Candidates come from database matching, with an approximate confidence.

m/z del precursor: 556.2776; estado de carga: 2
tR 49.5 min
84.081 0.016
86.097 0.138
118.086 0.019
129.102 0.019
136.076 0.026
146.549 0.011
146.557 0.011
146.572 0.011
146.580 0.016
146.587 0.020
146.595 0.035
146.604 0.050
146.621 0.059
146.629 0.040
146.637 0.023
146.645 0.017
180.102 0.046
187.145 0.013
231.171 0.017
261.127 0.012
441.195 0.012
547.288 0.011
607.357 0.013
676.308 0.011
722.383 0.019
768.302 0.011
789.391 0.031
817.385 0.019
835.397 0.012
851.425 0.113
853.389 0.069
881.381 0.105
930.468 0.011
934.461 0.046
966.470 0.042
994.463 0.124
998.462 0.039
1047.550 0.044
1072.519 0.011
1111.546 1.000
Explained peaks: 86.097 immonium L/I, 118.086 y1, 136.076 immonium Y, 231.171 y2, 261.127 b2, 441.195 b7^2, 607.357 y5, 722.383 y6, 817.385 b7-CH4SO, 851.425 y7, 853.389 a7, 881.381 b7, 930.468 b8-CH4SO, 934.461 y8-CH4SO, 966.470 a8, 994.463 b8, 998.462 y8, 1111.546 precursor
Candidate: IM(ox)EDRGYLV
Confidence: 0.99
Modifications: oxidation on M2 | Theoretical neutral mass: 1110.5379 Da | Precursor error: +2.4 ppm | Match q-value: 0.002 | From protein: VWFA and cache domain-containing protein 1 (CACHD1, Q5VU97) | Protein positions: 840-848 | Protein's organism: Homo sapiens | Neutral mass: 1110.541 Da

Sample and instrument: The biological source of the sample is Homo sapiens. The sample: run type: fraction series; strain: SK-N-MC expressing HLA-A*02:01; material: cells; health: Ewing sarcoma; treatment: untreated; extract: HLA class I peptides (bb7.2 immunoprecipitation); fraction: 10. There was no protease digestion in this experiment. The spectra were recorded on Orbitrap Fusion.